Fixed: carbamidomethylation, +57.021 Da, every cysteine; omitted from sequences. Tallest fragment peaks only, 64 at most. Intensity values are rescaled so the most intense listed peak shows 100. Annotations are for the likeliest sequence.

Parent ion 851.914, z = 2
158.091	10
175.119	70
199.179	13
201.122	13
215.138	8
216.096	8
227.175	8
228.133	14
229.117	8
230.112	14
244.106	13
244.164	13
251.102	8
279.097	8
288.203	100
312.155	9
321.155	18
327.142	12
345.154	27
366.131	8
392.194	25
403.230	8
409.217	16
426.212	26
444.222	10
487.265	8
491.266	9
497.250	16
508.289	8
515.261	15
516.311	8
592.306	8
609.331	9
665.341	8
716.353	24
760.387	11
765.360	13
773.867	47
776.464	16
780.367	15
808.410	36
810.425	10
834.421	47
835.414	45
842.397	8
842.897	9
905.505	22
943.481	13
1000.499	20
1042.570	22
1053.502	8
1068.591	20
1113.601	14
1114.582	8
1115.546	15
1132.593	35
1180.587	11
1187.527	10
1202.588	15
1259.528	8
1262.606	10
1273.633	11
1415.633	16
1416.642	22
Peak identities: 158.091 y1-NH3 | 175.119 y1 | 288.203 y2 | 403.230 y3 | 516.311 y4 | 716.353 y12++ | 765.360 y13-NH3++ | 773.867 y13++ | 776.464 y6 | 905.505 y7 | 1042.570 y8 | 1113.601 y9 | 1273.633 y10 | 1415.633 b13 | 1416.642 b13 isotope
Suggested sequence: GVN[Deamidated]GTCAHEFIIDLR
Conf.: 99%
Calculated mass: 1701.8145 Da | Intensity explained: 36% | Observed mass: 1701.813 Da | Residues the ladder does not order: G1-V2, G4-T5, F10-I11

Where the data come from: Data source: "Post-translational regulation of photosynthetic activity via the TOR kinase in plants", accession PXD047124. Derived from Nicotiana benthamiana. Recorded for this sample: material: leaf; treatment: biotin labelling; time: 2 h; extract: streptavidin enrichment of biotinylated proteins. Proteins were digested with trypsin. Recorded with HCD fragmentation (instrument: Q Exactive).